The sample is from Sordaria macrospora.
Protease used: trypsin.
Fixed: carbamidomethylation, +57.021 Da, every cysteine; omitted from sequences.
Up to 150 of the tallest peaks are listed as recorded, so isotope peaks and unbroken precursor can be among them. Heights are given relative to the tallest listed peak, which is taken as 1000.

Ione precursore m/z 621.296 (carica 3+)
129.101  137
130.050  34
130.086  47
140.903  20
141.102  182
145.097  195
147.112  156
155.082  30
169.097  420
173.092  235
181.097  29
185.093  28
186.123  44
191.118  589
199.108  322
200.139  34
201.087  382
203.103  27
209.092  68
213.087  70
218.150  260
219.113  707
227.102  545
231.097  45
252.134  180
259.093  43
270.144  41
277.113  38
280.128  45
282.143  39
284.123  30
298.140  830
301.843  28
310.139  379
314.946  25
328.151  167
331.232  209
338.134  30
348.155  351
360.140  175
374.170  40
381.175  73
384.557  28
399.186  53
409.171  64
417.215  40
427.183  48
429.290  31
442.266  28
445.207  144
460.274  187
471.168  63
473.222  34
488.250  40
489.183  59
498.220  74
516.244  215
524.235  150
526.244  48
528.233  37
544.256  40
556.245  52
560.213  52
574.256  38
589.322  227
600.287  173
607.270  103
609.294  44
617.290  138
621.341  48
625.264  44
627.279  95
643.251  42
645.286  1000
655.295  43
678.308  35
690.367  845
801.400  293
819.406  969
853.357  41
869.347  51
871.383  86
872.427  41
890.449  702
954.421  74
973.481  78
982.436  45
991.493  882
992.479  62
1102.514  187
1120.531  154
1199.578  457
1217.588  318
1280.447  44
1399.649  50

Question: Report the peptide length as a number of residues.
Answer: Length: 17 residues.

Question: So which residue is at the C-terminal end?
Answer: K = lysine.

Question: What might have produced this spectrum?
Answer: FAEPAEPETAETEEIAK
Conf.: confident

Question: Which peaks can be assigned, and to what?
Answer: 129.101: y1-H2O, 130.086: y1-NH3, 141.102: int. PA-CO, 145.097: int. TA-CO, 147.112: y1, 155.082: int. TA-H2O, 169.097: int. PA, 173.092: int. TA, 191.118: a2, 199.108: int. EP-CO, 200.139: y2-H2O, 201.087: int. AE, 203.103: int. ET-CO, 209.092: int. EP-H2O, 213.087: int. ET-H2O, 218.150: y2, 219.113: b2, 227.102: int. EP, 231.097: int. ET, 259.093: int. EE, 280.128: int. AEP-H2O, 298.140: int. AEP, 310.139: int. PET-H2O, 328.151: int. PET, 331.232: y3, 348.155: b3, 360.140: int. ETE, 399.186: int. PETA, 417.215: a4, 427.183: int. EPAE, 442.266: y4-H2O, 445.207: b4, 460.274: y4, 473.222: int. TEEI, 488.250: a5, 489.183: int. ETEE, 516.244: b5, 524.235: int. PAEPE, 528.233: int. PETAE, 589.322: y5, 600.287: y11-H2O++, 609.294: y11++, 617.290: a6, 627.279: b6-H2O, 645.286: b6, 690.367: y6, 801.400: y7-H2O, 819.406: y7, 871.383: b8, 872.427: y8-H2O, 890.449: y8, 954.421: b9-H2O, 973.481: y9-H2O, 991.493: y9, 1102.514: y10-H2O, 1120.531: y10, 1199.578: y11-H2O, 1217.588: y11, 1399.649: y13-H2O

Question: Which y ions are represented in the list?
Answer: y1, y2, y3, y4, y5, y6, y7, y8, y9, y10 and y11.

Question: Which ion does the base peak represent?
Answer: The signal at m/z 645.286 corresponds to b6, namely the first 6 residues (FAEPAE), charge 1+.

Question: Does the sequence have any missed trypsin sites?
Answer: None were missed.